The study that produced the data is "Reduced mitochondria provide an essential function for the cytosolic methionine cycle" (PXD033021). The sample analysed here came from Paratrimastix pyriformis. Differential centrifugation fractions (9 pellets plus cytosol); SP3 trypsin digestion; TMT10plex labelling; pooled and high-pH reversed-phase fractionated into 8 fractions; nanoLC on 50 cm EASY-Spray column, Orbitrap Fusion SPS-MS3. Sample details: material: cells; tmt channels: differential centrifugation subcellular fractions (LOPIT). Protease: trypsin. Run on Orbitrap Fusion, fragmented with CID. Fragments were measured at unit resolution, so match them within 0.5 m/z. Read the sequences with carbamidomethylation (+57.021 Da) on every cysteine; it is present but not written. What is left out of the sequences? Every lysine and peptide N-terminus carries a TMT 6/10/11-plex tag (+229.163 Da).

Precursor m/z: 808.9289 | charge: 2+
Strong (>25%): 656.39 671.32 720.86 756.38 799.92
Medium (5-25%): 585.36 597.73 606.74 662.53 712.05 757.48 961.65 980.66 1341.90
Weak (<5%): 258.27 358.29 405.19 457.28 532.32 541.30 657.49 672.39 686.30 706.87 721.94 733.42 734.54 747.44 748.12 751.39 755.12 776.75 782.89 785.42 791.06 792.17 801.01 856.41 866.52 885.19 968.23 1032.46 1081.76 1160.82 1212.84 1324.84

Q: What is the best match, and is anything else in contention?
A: GAVQAPLNTMEVAS
Estimated confidence: 99%

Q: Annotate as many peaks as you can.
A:
mz,ion
405.19,y4+
457.28,b3+
585.36,b4+
656.39,b5+
657.49,b5+ isotope
733.42,y7-H2O+
799.92,p-H2O++
866.52,b7+
961.65,y9+
980.66,b8+
1032.46,y10+
1081.76,b9+
1160.82,y11+
1212.84,b10+
1341.90,b11+